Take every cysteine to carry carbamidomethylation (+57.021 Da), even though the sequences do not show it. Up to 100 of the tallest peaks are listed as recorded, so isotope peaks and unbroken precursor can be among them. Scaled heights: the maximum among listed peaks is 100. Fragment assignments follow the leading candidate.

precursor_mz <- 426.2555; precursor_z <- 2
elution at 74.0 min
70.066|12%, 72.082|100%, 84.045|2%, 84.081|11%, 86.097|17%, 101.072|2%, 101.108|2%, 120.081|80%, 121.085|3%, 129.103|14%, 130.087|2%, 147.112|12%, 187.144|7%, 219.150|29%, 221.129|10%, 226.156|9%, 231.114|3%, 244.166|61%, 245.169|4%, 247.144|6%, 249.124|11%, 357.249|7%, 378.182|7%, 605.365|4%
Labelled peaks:
| m/z | ion |
|---|---|
| 147.112 | y1 +K |
| 244.166 | y2 +P |
| 357.249 | y3 +L |
| 605.365 | y5 +TF |
| 247.144 | b2 +VF |
| 129.103 | y1-H2O |
| 130.087 | y1-NH3 |
| 226.156 | y2-H2O |
| 219.150 | a2 |
| 221.129 | internal FT-CO |
| 231.114 | internal FT-H2O |
| 249.124 | internal FT |
| 70.066 | imm. P |
| 72.082 | imm. V |
| 84.081 | imm. K-NH3 |
| 86.097 | imm. L/I |
| 101.108 | imm. K |
| 120.081 | imm. F |
| 121.085 | imm. F 13C |
| 245.169 | y2 13C |
Matches:
1) VFTFLPK (99%)
Precursor mass error: +1.4 ppm | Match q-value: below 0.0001 | Precursor neutral mass: 850.496 Da

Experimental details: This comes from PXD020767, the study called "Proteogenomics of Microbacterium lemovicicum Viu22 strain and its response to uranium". organism=Microbacterium sp. LEw-1055. The sample: strain: Viu22. enzyme=trypsin. Run on Q Exactive HF.